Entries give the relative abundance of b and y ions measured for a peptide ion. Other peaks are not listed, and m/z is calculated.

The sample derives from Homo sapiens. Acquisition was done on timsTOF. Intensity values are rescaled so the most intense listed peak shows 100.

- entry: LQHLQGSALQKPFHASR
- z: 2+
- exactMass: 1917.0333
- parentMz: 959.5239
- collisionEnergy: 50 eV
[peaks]
  333.188 / 71% y3
  379.209 / 100% b3
  470.247 / 86% y4
  492.293 / 33% b4
  620.352 / 54% b5
  714.368 / 56% y6
  842.463 / 64% y7
  970.522 / 40% y8
  1083.606 / 69% y9
  1204.680 / 47% b11
  1241.675 / 30% y11
  1298.696 / 38% y12

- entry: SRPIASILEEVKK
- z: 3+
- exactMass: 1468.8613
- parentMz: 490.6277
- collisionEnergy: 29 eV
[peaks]
  275.208 / 15% y2
  341.193 / 21% b3
  374.276 / 19% y3
  454.277 / 24% b4
  503.319 / 32% y4
  525.314 / 35% b5
  612.346 / 100% b6
  632.361 / 41% y5
  725.430 / 31% b7
  745.445 / 34% y6
  838.515 / 8% b8
  858.529 / 16% y7
  945.562 / 11% y8
  1096.600 / 4% b10

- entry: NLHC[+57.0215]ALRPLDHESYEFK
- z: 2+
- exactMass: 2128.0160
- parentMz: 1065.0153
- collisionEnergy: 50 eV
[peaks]
  365.193 / 64% b3
  423.224 / 84% y3
  673.319 / 82% y5
  865.446 / 53% b7
  939.421 / 100% y7
  1190.610 / 46% b10
  1264.584 / 13% y10

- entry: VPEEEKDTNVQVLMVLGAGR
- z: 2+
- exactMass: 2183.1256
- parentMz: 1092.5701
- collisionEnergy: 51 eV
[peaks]
  232.140 / 40% y2
  473.283 / 100% y5
  572.352 / 28% y6
  584.256 / 30% b5
  703.392 / 32% y7
  712.351 / 27% b6
  816.476 / 6% y8
  827.378 / 56% b7
  915.544 / 49% y9
  1042.469 / 29% b9
  1043.603 / 27% y10
  1256.714 / 33% y12
  1368.664 / 14% b12
  1472.789 / 30% y14